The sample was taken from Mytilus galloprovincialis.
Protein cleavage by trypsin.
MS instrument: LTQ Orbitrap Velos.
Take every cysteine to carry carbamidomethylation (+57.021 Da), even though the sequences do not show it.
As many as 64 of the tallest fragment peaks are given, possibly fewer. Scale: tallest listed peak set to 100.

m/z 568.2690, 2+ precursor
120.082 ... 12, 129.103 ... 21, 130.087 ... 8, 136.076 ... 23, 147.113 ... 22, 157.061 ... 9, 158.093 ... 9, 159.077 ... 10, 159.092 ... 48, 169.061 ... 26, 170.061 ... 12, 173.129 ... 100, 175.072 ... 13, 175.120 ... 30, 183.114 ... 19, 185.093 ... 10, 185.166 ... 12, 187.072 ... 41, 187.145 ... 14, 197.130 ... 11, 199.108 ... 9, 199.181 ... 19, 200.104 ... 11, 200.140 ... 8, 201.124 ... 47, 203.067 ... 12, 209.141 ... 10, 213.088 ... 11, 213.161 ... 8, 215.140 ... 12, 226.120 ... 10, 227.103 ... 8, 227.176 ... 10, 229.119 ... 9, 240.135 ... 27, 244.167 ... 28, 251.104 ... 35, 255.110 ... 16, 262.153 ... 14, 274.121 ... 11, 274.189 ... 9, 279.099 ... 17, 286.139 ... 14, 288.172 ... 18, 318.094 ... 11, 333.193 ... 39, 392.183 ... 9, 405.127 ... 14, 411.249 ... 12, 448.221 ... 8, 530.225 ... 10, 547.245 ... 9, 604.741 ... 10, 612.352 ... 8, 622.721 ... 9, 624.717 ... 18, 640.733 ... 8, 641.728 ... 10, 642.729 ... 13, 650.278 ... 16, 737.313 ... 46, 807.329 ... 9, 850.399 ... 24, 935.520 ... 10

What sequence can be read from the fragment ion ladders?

The precursor m/z of 568.2690 at charge 2+ translates to a neutral mass of 1134.523 Da.

y fragments, read from the C-terminus, starting with one water and one proton (19.018):
y1 147.113: +128.095 = K
y2 333.193: +186.080 = W
y3 448.221: +115.028 = D
y5 650.278: +202.057 = tentatively D + S, order unknown
y6 737.313: +87.035 = S
y7 850.399: +113.086 = L/I
From the final y ion to the whole peptide (MH+): 285.13 = tentatively E + R, or V + W, order unknown

b-ion series, N-terminus onward, starting at 1.007 (a proton):
b 187.072: +186.065 = tentatively W, or A + D, or E + G, order unknown
b 286.139: +99.067 = V

These singly charged ions give only part of the sequence: [186.065]VLS[202.057]DWK. L stands for leucine or isoleucine, which have the same mass.

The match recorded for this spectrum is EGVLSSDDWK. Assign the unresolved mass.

EG weighs 186.064, for the gap of 186.065.
SD weighs 202.059, for the gap of 202.057.
Whole peptide: calculated 1134.519 Da, measured 1134.523.

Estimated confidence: confident, 99%
Peak labels:
  129.103 y1-H2O
  130.087 y1-NH3
  147.113 y1
  159.077 a2
  159.092 imm. W
  169.061 b2-H2O
  187.072 b2
  286.139 b3
  318.094 internal-SDD
  333.193 y2
  405.127 internal-SSDD
  448.221 y3
  650.278 y5
  737.313 y6
  850.399 y7